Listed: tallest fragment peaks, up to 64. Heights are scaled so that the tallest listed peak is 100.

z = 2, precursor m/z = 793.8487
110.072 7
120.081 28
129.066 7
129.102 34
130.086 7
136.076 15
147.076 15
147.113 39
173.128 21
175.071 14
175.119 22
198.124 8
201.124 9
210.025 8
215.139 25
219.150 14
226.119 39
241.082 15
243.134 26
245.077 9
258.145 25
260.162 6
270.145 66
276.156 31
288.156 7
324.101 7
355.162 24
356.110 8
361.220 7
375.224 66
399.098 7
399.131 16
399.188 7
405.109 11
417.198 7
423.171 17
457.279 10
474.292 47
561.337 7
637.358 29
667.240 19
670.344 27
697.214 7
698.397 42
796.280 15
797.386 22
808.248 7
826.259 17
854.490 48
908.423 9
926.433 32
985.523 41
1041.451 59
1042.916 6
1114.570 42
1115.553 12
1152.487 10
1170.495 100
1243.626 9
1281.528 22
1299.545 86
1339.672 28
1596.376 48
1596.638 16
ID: SSIEEDEC(+57.02)YVVEK (confident, 99%)
PTMs: carbamidomethylation on C8
Elemental formula: C66H103N15O28S
Precursor mass error: +0.7 ppm
Matched intensity: 59%
Bonds covered: 11 of 12
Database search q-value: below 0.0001
From protein: Subfamily M3A non-peptidase homologue (M03 family) (A0A3Q0KT12)
Protein positions: 507-519
Taxon: Schistosoma mansoni
Neutral mass: 1585.683 Da
Fragment assignments: {"y1-18": 129.102, "y1-17": 130.086, "imm. Y": 136.076, "a2": 147.076, "y1": 147.113, "internal SI-28": 173.128, "b2": 175.071, "internal SI": 201.124, "internal IE-28": 215.139, "internal IE": 243.134, "internal ED": 245.077, "y2-18": 258.145, "a3": 260.162, "b3-18": 270.145, "y2": 276.156, "b3": 288.156, "internal C(+57.02)Y": 324.101, "y3": 375.224, "b4-18": 399.188, "internal DEC(+57.02)": 405.109, "b4": 417.198, "internal C(+57.02)YV": 423.171, "y4": 474.292, "y5": 637.358, "y6": 797.386, "y7-18": 908.423, "y7": 926.433, "y8": 1041.451, "y9-18": 1152.487, "y9": 1170.495, "y10-18": 1281.528, "y10": 1299.545}
Another precursor seems to contribute: FVPQEMGVHTVSVR [z=2] - y1 175.119, y3 361.220, y5 561.337, y6 698.397, y8 854.490, y9 985.523, y10 1114.570, y12 1339.672

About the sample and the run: Organism(s): Schistosoma mansoni. The sample: material: esophageal fragment; time: adult, 45 days after mouse infection. The proteins underwent trypsin digestion.